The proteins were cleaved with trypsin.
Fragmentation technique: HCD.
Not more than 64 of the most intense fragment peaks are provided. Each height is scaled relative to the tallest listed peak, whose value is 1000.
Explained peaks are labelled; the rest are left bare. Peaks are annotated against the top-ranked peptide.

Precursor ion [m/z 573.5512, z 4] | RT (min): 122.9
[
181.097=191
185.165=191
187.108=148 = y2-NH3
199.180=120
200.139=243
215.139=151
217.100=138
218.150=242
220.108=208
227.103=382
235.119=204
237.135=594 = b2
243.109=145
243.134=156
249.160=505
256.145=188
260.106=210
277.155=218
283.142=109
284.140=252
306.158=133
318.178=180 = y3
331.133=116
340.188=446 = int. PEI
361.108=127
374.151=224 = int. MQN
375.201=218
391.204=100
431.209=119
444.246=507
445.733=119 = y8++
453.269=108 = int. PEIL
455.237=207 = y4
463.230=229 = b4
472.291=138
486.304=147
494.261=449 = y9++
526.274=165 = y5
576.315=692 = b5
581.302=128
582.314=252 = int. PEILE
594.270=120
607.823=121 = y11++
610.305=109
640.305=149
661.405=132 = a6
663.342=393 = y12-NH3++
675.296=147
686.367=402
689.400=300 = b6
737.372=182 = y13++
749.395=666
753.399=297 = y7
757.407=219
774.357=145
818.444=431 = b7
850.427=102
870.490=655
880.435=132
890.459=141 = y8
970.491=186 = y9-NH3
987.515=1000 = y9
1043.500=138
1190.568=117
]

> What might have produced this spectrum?
VHPEILEMQNIPHNLAHNGK
Probability: 0.90
Other candidates: none found

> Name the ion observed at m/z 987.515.
Peak at m/z 987.515, assigned y9: the last 9 residues (PHNLAHNGK), charge 1+.

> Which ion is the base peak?
The peak at m/z 987.515 comes from y9, that is, the last 9 residues (PHNLAHNGK), charge 1+.

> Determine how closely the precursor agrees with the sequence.
Against the calculated m/z of 573.5483, the error is +5.1 ppm.

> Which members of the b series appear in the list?
b2, b4, b5, b6 and b7.